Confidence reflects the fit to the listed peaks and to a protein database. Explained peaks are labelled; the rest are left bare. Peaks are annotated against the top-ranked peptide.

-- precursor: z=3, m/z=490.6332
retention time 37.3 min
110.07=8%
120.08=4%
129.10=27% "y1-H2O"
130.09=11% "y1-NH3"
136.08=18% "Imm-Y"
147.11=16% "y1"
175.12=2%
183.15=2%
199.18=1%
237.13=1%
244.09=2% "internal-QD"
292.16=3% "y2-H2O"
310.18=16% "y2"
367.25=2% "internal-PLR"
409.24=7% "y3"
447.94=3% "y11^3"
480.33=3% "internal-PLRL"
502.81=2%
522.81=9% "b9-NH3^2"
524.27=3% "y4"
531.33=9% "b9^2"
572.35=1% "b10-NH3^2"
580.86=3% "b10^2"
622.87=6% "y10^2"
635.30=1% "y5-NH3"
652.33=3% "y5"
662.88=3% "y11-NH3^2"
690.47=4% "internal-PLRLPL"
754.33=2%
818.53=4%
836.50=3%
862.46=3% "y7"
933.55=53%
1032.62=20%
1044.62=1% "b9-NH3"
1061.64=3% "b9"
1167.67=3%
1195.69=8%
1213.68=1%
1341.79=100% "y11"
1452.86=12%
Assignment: KPLRLPLQDVYK (99%)
PTMs: none | Molecular formula: C69H116N18O17 | Matched intensity: 67% | Taxon: Sordaria macrospora | Measured neutral mass: 1468.878 Da | Peptide ends: one end was not made by the enzyme | Order not fixed by the main ion series: L3-L5, P6-L7

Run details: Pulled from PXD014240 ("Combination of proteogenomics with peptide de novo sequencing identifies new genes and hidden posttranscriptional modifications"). The origin of the sample is Sordaria macrospora. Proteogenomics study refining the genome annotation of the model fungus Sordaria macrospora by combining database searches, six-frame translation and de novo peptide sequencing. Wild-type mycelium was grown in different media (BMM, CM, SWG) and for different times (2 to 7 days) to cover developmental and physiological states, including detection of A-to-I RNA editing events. The sample: strain: R19027 (wild type); genotype: wild type; genome: PRJNA391581; material: mycelium; time: 7 days; medium: BMM liquid medium; method: trypsin digestion, pH 8. Cleavage enzyme: trypsin.